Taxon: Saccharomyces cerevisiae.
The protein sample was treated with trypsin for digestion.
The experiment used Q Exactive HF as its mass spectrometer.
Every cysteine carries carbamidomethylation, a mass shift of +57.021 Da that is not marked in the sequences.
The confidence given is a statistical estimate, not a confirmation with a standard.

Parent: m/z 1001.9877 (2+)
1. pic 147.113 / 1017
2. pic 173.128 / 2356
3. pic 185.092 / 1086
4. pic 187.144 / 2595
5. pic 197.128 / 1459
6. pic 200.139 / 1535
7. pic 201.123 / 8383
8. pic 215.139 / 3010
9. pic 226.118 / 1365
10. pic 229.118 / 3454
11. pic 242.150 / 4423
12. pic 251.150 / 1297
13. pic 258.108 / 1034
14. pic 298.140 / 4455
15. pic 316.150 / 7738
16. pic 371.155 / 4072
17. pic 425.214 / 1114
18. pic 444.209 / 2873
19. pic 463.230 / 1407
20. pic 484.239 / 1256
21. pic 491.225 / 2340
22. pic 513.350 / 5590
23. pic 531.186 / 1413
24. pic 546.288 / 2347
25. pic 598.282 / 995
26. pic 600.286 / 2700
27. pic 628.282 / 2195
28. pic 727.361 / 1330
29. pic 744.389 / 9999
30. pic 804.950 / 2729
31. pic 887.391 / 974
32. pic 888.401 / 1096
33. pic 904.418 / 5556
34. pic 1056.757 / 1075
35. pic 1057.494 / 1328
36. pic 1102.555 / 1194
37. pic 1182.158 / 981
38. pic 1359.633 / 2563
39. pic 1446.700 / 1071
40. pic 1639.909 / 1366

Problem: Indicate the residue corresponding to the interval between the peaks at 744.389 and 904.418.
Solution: Gap of 160.029 observed, consistent with residue mass 160.031 for cysteine (C) with carbamidomethylation.

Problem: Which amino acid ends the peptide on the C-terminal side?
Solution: Lysine, written K.

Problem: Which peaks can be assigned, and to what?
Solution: 147.113 (y1) | 546.288 (y5) | 744.389 (y7) | 904.418 (y8) | 1102.555 (y10) | 1446.700 (y14) | 201.123 (b2) | 316.150 (b3) | 727.361 (y7-NH3) | 887.391 (y8-NH3) | 600.286 (y11-H2O++) | 298.140 (b3-H2O) | 173.128 (a2) | 229.118 (int DL) | 242.150 (int LQ) | 258.108 (int AAD) | 371.155 (int PTGD) | 444.209 (int SDLQ) | 484.239 (int PTGDL) | 598.282 (int PTGDLN) | 888.401 (y8-NH3 iso1)

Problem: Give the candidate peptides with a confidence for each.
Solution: LSDLQSAADVVCPTGDLNK
Estimated confidence: 0.99

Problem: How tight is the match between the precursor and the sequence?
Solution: -3.4 ppm, based on a calculated m/z of 1001.9911.

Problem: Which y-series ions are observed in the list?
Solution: y1, y5, y7, y8, y10 and y14.

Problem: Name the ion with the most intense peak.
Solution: Peak m/z 744.389 -> y7: the last 7 residues (PTGDLNK), charge 1+.